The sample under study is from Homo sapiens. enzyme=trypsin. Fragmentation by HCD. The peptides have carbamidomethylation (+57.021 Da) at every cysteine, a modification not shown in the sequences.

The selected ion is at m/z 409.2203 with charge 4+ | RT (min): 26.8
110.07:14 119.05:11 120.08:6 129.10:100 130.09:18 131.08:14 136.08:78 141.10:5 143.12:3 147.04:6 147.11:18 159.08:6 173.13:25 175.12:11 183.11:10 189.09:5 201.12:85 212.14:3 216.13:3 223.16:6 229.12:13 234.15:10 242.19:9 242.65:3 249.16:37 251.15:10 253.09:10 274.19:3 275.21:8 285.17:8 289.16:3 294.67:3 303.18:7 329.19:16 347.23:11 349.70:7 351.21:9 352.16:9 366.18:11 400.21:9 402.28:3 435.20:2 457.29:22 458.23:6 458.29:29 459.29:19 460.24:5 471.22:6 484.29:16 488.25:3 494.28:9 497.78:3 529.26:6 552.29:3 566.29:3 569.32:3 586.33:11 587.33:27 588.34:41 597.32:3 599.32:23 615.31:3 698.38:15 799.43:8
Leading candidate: YIKTSGNATVDHLSK (75%); YVKTTGNATVDHLSK (20%)
Measured neutral mass: 1632.852 Da
Assignments, taking the likeliest candidate:
110.07 14 imm(H)
119.05 11 unassigned
120.08 6 unassigned
129.10 100 y_1-H2O
130.09 18 y_1-NH3
131.08 14 unassigned
136.08 78 imm(Y)
141.10 5 unassigned
143.12 3 unassigned
147.04 6 unassigned
147.11 18 y_1
159.08 6 unassigned
173.13 25 unassigned
175.12 11 unassigned
183.11 10 unassigned
189.09 5 unassigned
201.12 85 unassigned
212.14 3 unassigned
216.13 3 y_2-H2O
223.16 6 unassigned
229.12 13 unassigned
234.15 10 y_2
242.19 9 unassigned
242.65 3 y_4^2
249.16 37 a_2
251.15 10 unassigned
253.09 10 unassigned
274.19 3 unassigned
275.21 8 unassigned
285.17 8 unassigned
289.16 3 unassigned
294.67 3 unassigned
303.18 7 unassigned
329.19 16 unassigned
347.23 11 y_3
349.70 7 y_6^2
351.21 9 unassigned
352.16 9 internal VDH
366.18 11 internal DHL
400.21 9 y_7^2
402.28 3 unassigned
435.20 2 unassigned
457.29 22 unassigned
458.23 6 unassigned
458.29 29 unassigned
459.29 19 unassigned
460.24 5 unassigned
471.22 6 unassigned
484.29 16 y_4
488.25 3 unassigned
494.28 9 unassigned
497.78 3 unassigned
529.26 6 unassigned
552.29 3 unassigned
566.29 3 unassigned
569.32 3 unassigned
586.33 11 unassigned
587.33 27 unassigned
588.34 41 unassigned
597.32 3 unassigned
599.32 23 y_5
615.31 3 y_12^2
698.38 15 y_6
799.43 8 y_7